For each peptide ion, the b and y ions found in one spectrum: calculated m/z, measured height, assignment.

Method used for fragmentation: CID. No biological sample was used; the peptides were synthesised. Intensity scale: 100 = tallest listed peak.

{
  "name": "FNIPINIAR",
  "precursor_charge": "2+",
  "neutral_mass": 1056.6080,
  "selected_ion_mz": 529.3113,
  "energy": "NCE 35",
  "peaks": [[683.420, 100, "y6+"], [262.119, 42, "b2+"], [375.203, 28, "b3+"], [796.504, 11, "y7+"], [398.756, 6, "y7++"], [586.367, 3, "y5+"], [246.156, 2, "y2+"], [342.214, 2, "y6++"], [473.283, 2, "y4+"], [812.466, 2, "b7+"], [455.777, 1, "y8++"], [472.255, 1, "b4+"]]
}

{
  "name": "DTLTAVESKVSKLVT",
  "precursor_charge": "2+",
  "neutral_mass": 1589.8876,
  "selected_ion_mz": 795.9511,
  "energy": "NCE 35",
  "peaks": [[736.422, 100, "b14++"], [686.888, 41, "b13++"], [1044.557, 23, "b10+"], [601.319, 18, "b6+"], [990.583, 17, "y9+"], [1131.589, 17, "b11+"], [861.540, 12, "y8+"], [730.362, 11, "b7+"], [1089.651, 11, "y10+"], [1259.684, 11, "b12+"], [431.214, 10, "b4+"], [738.438, 10, "y14++"], [502.251, 8, "b5+"], [547.345, 7, "y5+"], [631.372, 7, "y12++"], [687.914, 7, "y13++"], [1160.688, 7, "y11+"], [646.413, 5, "y6+"], [774.508, 5, "y7+"], [817.394, 5, "b8+"], [1261.736, 4, "y12+"], [460.313, 3, "y4+"], [630.346, 3, "b12++"], [945.489, 3, "b9+"], [1372.768, 3, "b13+"], [330.166, 2, "b3+"], [580.848, 2, "y11++"], [566.298, 1, "b11++"]]
}

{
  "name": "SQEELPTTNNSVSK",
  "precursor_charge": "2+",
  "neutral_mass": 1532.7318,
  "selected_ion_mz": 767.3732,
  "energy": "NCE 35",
  "peaks": [[947.479, 100, "y9+"], [587.267, 32, "b5+"], [749.379, 21, "y7+"], [1060.563, 15, "y10+"], [474.183, 10, "b4+"], [1189.606, 5, "y11+"], [1318.649, 5, "y12+"], [648.331, 4, "y6+"], [659.828, 4, "y12++"], [1300.602, 4, "b12+"], [345.140, 3, "b3+"], [534.288, 3, "y5+"], [723.857, 3, "y13++"], [420.245, 2, "y4+"], [850.427, 2, "y8+"], [886.415, 2, "b8+"], [234.145, 1, "y2+"], [684.320, 1, "b6+"], [785.368, 1, "b7+"], [1000.458, 1, "b9+"], [1114.501, 1, "b10+"], [1387.634, 1, "b13+"]]
}

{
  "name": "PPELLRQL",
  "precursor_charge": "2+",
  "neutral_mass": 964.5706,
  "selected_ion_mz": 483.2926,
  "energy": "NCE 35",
  "peaks": [[434.766, 100, "y7++"], [868.525, 25, "y7+"], [642.430, 16, "y5+"], [771.472, 14, "y6+"], [529.346, 9, "y4+"], [417.745, 8, "b7++"], [416.262, 7, "y3+"], [324.155, 4, "b3+"], [437.239, 4, "b4+"], [706.425, 4, "b6+"], [353.716, 3, "b6++"], [550.324, 3, "b5+"], [195.113, 2, "b2+"]]
}

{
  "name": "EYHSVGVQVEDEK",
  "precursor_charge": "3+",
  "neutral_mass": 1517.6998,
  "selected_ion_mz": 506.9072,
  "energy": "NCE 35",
  "peaks": [[619.293, 100, "y5+"], [450.714, 53, "b8++"], [374.180, 43, "y6++"], [747.352, 42, "y6+"], [520.225, 39, "y4+"], [622.283, 24, "b11++"], [772.362, 22, "b7+"], [386.685, 18, "b7++"], [276.155, 16, "y2+"], [310.150, 13, "y5++"], [391.182, 10, "y3+"], [900.421, 9, "b8+"], [423.714, 7, "y7++"], [452.225, 7, "y8++"], [500.248, 7, "b9++"], [673.294, 7, "b6+"], [613.804, 5, "y11++"], [564.770, 4, "b10++"], [616.273, 3, "b5+"], [308.640, 1, "b5++"], [430.172, 1, "b3+"], [686.804, 1, "b12++"]]
}

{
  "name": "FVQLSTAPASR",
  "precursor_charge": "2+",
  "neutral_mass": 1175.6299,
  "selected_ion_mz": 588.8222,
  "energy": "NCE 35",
  "peaks": [[430.241, 100, "y4+"], [689.358, 69, "y7+"], [602.326, 53, "y6+"], [465.754, 47, "y9++"], [501.278, 45, "y5+"], [488.287, 41, "b4+"], [375.203, 39, "b3+"], [747.404, 37, "b7+"], [802.442, 36, "y8+"], [575.319, 28, "b5+"], [930.500, 14, "y9+"], [676.366, 13, "b6+"], [247.144, 9, "b2+"], [262.151, 1, "y2+"], [333.188, 1, "y3+"], [515.288, 1, "y10++"], [1002.525, 1, "b10+"], [1029.569, 1, "y10+"]]
}

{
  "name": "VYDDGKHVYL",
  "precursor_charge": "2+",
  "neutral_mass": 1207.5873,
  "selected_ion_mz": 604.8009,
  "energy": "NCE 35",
  "peaks": [[539.254, 100, "b9++"], [914.437, 79, "b8+"], [946.463, 63, "y8+"], [295.165, 44, "y2+"], [815.368, 43, "b7+"], [555.267, 41, "y9++"], [263.139, 25, "b2+"], [473.735, 21, "y8++"], [457.722, 20, "b8++"], [831.436, 19, "y7+"], [716.409, 18, "y6+"], [378.166, 11, "b3+"], [493.193, 10, "b4+"], [531.293, 8, "y4+"], [394.234, 6, "y3+"], [408.188, 5, "b7++"], [1109.526, 5, "y9+"], [678.309, 4, "b6+"], [416.222, 3, "y7++"], [358.708, 2, "y6++"], [659.388, 2, "y5+"], [1077.500, 2, "b9+"], [550.214, 1, "b5+"]]
}

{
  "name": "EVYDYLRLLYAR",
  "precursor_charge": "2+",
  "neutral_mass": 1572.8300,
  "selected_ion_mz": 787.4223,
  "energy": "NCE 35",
  "peaks": [[534.322, 100, "y8++"], [722.901, 41, "y11++"], [635.388, 16, "y5+"], [1165.625, 14, "b9+"], [1328.688, 11, "b10+"], [1399.726, 11, "b11+"], [670.272, 9, "b5+"], [522.303, 7, "y4+"], [409.219, 6, "y3+"], [673.367, 6, "y10++"], [664.848, 5, "b10++"], [939.457, 5, "b7+"], [392.182, 4, "b3+"], [591.835, 4, "y9++"], [1052.541, 4, "b8+"], [700.366, 3, "b11++"], [452.790, 2, "y7++"], [526.774, 2, "b8++"], [583.316, 2, "b9++"], [507.209, 1, "b4+"], [904.573, 1, "y7+"]]
}

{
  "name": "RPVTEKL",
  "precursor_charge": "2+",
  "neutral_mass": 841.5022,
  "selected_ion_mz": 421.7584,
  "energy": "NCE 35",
  "peaks": [[583.320, 100, "b5+"], [343.708, 52, "y6++"], [711.415, 29, "b6+"], [353.230, 19, "b3+"], [356.211, 18, "b6++"], [260.197, 17, "y2+"], [454.277, 14, "b4+"], [254.161, 9, "b2+"], [686.408, 6, "y6+"], [132.102, 5, "y1+"], [589.356, 5, "y5+"], [490.287, 4, "y4+"]]
}

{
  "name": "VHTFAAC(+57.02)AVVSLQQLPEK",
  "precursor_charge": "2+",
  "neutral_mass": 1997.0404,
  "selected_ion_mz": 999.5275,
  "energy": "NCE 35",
  "peaks": [[942.525, 100, "y8+"], [957.461, 70, "b9+"], [1625.847, 62, "b15+"], [1056.530, 57, "b10+"], [1041.594, 50, "y9+"], [373.208, 43, "y3+"], [1371.730, 36, "y12+"], [1442.767, 34, "y13+"], [1140.662, 32, "y10+"], [858.393, 29, "b8+"], [1211.699, 29, "y11+"], [926.475, 23, "b17++"], [1513.804, 23, "y14+"], [627.325, 21, "b6+"], [742.409, 21, "y6+"], [1384.704, 21, "b13+"], [614.351, 20, "y5+"], [787.356, 20, "b7+"], [949.993, 20, "y17++"], [813.427, 18, "b15++"], [855.493, 18, "y7+"], [1512.763, 18, "b14+"], [1660.873, 18, "y15+"], [1761.920, 18, "y16+"], [1256.646, 16, "b12+"], [486.292, 14, "y4+"], [556.288, 14, "b5+"], [757.406, 12, "y14++"], [528.768, 11, "b10++"], [686.369, 11, "y12++"], [830.940, 11, "y15++"], [1143.562, 11, "b11+"], [628.826, 9, "b12++"], [721.887, 7, "y13++"], [756.885, 7, "b14++"], [338.182, 5, "b3+"], [485.251, 5, "b4+"], [692.856, 5, "b13++"], [881.464, 5, "y16++"], [1851.942, 5, "b17+"], [521.301, 4, "y9++"], [572.284, 4, "b11++"], [606.353, 4, "y11++"], [861.953, 4, "b16++"]]
}

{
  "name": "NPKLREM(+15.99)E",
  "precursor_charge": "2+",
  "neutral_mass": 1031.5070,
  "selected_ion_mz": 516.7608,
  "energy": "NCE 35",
  "peaks": [[411.213, 100, "y6++"], [459.739, 64, "y7++"], [693.324, 24, "y5+"], [580.240, 15, "y4+"], [443.234, 11, "b7++"], [821.419, 9, "y6+"], [738.426, 7, "b6+"], [340.198, 5, "b3+"], [453.282, 5, "b4+"], [295.096, 4, "y2+"], [347.165, 4, "y5++"], [424.138, 4, "y3+"], [212.103, 2, "b2+"], [609.383, 2, "b5+"]]
}

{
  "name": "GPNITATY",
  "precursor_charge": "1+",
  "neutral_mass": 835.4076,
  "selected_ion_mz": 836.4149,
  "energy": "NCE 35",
  "peaks": [[554.293, 100, "b6+"], [655.341, 100, "b7+"], [483.256, 38, "b5+"], [382.208, 21, "b4+"], [354.166, 12, "y3+"], [455.214, 10, "y4+"], [568.298, 6, "y5+"], [269.124, 5, "b3+"], [283.129, 2, "y2+"], [682.341, 1, "y6+"]]
}

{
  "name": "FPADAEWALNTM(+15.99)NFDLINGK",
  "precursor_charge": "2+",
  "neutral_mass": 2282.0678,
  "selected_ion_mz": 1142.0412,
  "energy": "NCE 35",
  "peaks": [[1282.610, 100, "y11+"], [1067.519, 79, "y9+"], [1001.473, 72, "b9+"], [1395.694, 68, "y12+"], [1466.731, 60, "y13+"], [1115.516, 49, "b10+"], [1068.507, 47, "y19++"], [806.441, 43, "y7+"], [1477.642, 43, "b13+"], [431.193, 42, "b4+"], [920.484, 40, "y8+"], [659.372, 36, "y6+"], [888.389, 34, "b8+"], [1652.810, 34, "y14+"], [817.352, 32, "b7+"], [1168.567, 26, "y10+"], [502.230, 23, "b5+"], [544.345, 23, "y5+"], [631.272, 23, "b6+"], [1781.853, 19, "y15+"], [1739.737, 17, "b15+"], [698.350, 15, "y12++"], [1965.905, 15, "b17+"], [891.430, 13, "y15++"], [1852.890, 13, "y16+"], [926.949, 9, "y16++"], [1019.981, 9, "y18++"], [584.787, 8, "y10++"], [641.808, 8, "y11++"], [733.869, 8, "y13++"], [1216.563, 8, "b11+"], [1624.710, 8, "b14+"], [1363.599, 6, "b12+"], [984.462, 4, "y17++"]]
}

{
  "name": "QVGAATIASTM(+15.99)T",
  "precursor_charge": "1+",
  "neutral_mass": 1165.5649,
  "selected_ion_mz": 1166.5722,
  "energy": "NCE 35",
  "peaks": [[1047.514, 100, "b11+"], [882.424, 75, "y9+"], [939.445, 67, "y10+"], [641.362, 62, "b7+"], [712.399, 60, "b8+"], [740.349, 42, "y7+"], [526.218, 33, "y5+"], [639.302, 30, "y6+"], [811.387, 30, "y8+"], [900.479, 27, "b10+"], [799.431, 18, "b9+"], [455.181, 10, "y4+"], [528.278, 7, "b6+"], [1038.514, 5, "y11+"], [368.149, 3, "y3+"], [427.230, 3, "b5+"]]
}